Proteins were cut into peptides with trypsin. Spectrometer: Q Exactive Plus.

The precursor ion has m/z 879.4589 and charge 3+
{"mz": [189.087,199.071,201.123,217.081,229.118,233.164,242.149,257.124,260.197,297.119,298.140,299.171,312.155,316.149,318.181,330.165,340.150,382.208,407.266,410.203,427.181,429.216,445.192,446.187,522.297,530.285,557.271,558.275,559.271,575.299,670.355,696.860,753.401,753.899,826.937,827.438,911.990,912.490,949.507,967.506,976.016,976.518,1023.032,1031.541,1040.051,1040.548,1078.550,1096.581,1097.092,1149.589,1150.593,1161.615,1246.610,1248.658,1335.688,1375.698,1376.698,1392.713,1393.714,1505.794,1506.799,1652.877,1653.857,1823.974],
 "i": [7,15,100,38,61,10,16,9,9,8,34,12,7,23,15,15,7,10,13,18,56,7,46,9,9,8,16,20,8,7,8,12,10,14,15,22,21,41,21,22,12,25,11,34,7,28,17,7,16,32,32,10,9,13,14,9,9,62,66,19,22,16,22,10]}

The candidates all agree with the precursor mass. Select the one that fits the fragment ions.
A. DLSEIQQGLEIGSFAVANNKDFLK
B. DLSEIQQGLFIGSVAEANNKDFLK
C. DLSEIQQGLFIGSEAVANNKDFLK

The answer is B, DLSEIQQGLFIGSVAEANNKDFLK.

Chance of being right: 0.99
Peak annotations:
a2: 201.123
y13 isotope: 1393.714
y13: 1392.713
b2: 229.118
b4-H2O: 427.181
b4: 445.192
y17++ isotope: 912.490
internal SE: 217.081
b3-H2O: 298.140
y19-NH3++: 1031.541
y10 isotope: 1150.593
y10: 1149.589
y18++ isotope: 976.518
b3: 316.149
y14 isotope: 1506.799
y18-NH3++: 967.506
y15++ isotope: 827.438
y17++: 911.990
y8: 949.507
b5: 558.275
y14: 1505.794
y9: 1078.550
internal IQ: 242.149
y20++ isotope: 1097.092
y15: 1652.877
internal GLF: 318.181
y15++: 826.937
internal SE-H2O: 199.071
internal LSE: 330.165
y14++ isotope: 753.899
y12: 1335.688
y11: 1248.658
y3: 407.266
y13++: 696.860
y18++: 976.016
internal QGL: 299.171
y14++: 753.401
y2: 260.197
internal QQ: 257.124
y4: 522.297
a5: 530.285
internal LSE-H2O: 312.155
y19++: 1040.051
internal SE-CO: 189.087
y10++: 575.299
y20++: 1096.581